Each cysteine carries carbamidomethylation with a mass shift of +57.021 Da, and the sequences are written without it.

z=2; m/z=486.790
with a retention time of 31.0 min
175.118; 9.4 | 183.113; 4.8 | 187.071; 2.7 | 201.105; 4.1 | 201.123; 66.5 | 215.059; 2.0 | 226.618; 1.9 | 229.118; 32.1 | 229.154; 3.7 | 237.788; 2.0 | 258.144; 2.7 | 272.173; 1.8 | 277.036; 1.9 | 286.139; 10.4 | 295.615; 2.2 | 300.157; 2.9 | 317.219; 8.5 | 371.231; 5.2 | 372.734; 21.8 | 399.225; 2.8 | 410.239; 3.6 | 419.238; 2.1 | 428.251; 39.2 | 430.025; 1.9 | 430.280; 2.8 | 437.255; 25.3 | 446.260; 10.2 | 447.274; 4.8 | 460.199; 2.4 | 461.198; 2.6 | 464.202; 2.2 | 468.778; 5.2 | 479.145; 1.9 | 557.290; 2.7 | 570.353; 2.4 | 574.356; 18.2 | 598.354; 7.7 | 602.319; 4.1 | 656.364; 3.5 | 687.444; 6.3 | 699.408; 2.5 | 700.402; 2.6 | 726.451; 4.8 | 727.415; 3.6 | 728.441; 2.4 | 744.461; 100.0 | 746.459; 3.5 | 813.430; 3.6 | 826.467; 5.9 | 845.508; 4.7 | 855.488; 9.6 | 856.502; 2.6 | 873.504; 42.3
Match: VEGLKEGLK (prob. 99%)
Intensity explained: 80%; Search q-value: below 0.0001; Protein: Processing protease (ymxG, O67945); Position in protein: 110-118; Taxon: Aquifex aeolicus; Precursor neutral mass: 971.565 Da
Labelled peaks: 744.46 y7 | 201.12 a2 | 873.50 y8 | 428.25 y4-H2O | 229.12 b2 | 437.26 y8^2 | 372.73 y7^2 | 574.36 y5 | 286.14 b3 | 446.26 y4 | 855.49 y8-H2O | 317.22 y3 | 687.44 y6 | 826.47 b8 | 371.23 a4 | 726.45 y7-H2O | 656.36 b6 | 300.16 internal-EGL | 399.23 b4 | 187.07 internal-EG | 258.14 a3

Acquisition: The sample under study is from Aquifex aeolicus. Sample conditions: strain: VF5; material: cells; medium: SME mineral medium with H2/CO2 and thiosulfate; time: late exponential phase; extract: soluble fraction. The enzyme used for digestion was trypsin. Measured on Q Exactive (HCD).